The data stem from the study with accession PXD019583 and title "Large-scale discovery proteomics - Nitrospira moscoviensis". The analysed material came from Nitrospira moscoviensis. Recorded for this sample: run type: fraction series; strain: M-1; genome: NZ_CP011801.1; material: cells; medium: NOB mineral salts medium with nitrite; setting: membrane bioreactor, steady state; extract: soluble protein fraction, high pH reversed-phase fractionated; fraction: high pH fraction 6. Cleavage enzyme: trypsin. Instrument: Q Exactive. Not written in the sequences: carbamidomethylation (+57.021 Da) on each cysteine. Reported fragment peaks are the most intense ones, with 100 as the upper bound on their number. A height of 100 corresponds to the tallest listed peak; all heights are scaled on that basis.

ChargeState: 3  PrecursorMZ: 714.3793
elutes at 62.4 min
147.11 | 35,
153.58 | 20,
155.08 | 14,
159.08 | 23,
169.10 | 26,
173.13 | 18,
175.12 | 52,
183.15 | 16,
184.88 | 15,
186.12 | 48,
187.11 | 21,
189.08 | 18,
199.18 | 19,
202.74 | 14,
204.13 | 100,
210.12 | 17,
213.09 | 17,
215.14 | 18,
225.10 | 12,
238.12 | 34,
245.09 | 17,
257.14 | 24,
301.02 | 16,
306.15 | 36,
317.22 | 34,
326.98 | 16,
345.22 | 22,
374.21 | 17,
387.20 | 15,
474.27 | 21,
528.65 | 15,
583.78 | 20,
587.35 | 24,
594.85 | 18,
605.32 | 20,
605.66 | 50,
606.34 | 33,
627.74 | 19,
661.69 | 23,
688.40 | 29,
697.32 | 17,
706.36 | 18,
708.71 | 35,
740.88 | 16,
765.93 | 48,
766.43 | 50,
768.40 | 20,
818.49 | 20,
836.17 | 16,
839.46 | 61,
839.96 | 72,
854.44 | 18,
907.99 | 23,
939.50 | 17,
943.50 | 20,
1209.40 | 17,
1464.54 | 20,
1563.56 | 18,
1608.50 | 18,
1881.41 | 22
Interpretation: GTPAHFGVADRVDIVTSTLGK
Probability correct: 0.99
Molecular formula: C94H153N27O30 | Precursor mass error: -5.4 ppm | Matched intensity: 49% | Backbone bonds with an ion: 11 of 20 | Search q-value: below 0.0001 | Source protein: 2-amino-3-ketobutyrate coenzyme A ligase (kbl, A0A0K2GJ14) | Precursor neutral mass: 2140.116 Da | Residues the ladder does not order: G1-T2, G7-D10, R11-D13, I14-V15, T16-T18
Peak labels:
| m/z | ion |
|---|---|
| 147.11 | y1 |
| 159.08 | b2 |
| 186.12 | y2-18 |
| 187.11 | y2-17 |
| 204.13 | y2 |
| 238.12 | b3-18 |
| 306.15 | int. PAH |
| 317.22 | y3 |
| 594.85 | y11^2+ |
| 606.34 | y6 |
| 661.69 | y19^3+ |
| 708.71 | precursor-17^3+ |
| 765.93 | y15^2+ |
| 766.43 | y15^2+ isotope |
| 768.40 | b15^2+ |
| 818.49 | y8 |
| 839.46 | y16^2+ |
| 839.96 | y16^2+ isotope |
| 907.99 | y17^2+ |
| 943.50 | y18^2+ |